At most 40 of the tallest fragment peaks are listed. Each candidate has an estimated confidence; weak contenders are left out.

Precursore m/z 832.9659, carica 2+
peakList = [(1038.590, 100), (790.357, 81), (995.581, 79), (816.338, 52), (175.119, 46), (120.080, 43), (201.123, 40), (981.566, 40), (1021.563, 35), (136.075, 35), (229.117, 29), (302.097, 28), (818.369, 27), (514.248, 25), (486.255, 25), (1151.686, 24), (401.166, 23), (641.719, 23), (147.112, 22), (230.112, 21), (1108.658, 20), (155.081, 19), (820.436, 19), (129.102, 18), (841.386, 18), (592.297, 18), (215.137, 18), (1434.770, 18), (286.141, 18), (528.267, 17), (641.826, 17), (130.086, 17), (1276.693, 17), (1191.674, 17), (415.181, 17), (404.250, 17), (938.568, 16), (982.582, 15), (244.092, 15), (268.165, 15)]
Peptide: VEGDLIGPAIDIK[Carbamyl]GPK 35%
Neutral mass: 1663.917 Da
Fragment annotation:
m/z 1038.590: y10
m/z 201.123: a2
m/z 981.566: y9
m/z 1021.563: y10-NH3
m/z 229.117: b2
m/z 302.097: internal EGD
m/z 514.248: b5
m/z 486.255: a5
m/z 401.166: b4
m/z 147.112: y1
m/z 129.102: y1-H2O
m/z 286.141: b3
m/z 130.086: y1-NH3
m/z 415.181: internal EGDL
m/z 268.165: internal IGP

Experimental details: organism=Canis lupus lupus. Protease used: trypsin. The measurements were made on Q Exactive.